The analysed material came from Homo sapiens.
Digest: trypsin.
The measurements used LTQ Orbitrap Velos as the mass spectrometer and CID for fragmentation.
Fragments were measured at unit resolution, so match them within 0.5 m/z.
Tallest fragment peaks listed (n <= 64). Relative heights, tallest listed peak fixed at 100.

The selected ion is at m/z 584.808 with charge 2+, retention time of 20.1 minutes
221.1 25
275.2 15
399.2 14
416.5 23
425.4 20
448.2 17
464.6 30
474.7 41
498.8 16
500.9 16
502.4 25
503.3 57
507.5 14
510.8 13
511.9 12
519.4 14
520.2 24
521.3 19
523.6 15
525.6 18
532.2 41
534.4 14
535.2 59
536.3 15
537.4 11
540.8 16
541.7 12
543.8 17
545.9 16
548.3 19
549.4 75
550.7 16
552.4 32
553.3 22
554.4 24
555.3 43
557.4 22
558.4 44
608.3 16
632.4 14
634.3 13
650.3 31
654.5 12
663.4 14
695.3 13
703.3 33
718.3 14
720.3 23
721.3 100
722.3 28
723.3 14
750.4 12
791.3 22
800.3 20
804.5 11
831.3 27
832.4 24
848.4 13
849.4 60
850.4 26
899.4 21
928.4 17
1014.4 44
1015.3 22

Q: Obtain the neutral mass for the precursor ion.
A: Using (m/z − 1.00728) × 2, the mass is 1167.601 Da.

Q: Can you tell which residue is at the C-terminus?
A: Lysine, written K.

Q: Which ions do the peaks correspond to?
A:
m/z 535.2: y4+
m/z 650.3: y5+
m/z 721.3: y6+
m/z 849.4: y7+
m/z 425.4: y7++
m/z 474.7: y8++
m/z 503.3: y9++
m/z 221.1: b2+
m/z 448.2: b4+
m/z 634.3: b6+
m/z 800.3: b7+
m/z 899.4: b8+
m/z 1014.4: b9+
m/z 831.3: y7-H2O+
m/z 536.3: y4+ 13C
m/z 722.3: y6+ 13C
m/z 850.4: y7+ 13C
m/z 1015.3: b9+ 13C

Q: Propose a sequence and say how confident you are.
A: YGVQADR[Label:13C(6)15N(4)]VDK[Label:13C(6)15N(2)]
Match probability: 0.99
Not ruled out: none

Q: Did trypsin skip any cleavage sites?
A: None were missed.

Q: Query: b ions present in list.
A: b2, b4, b6, b7, b8 and b9.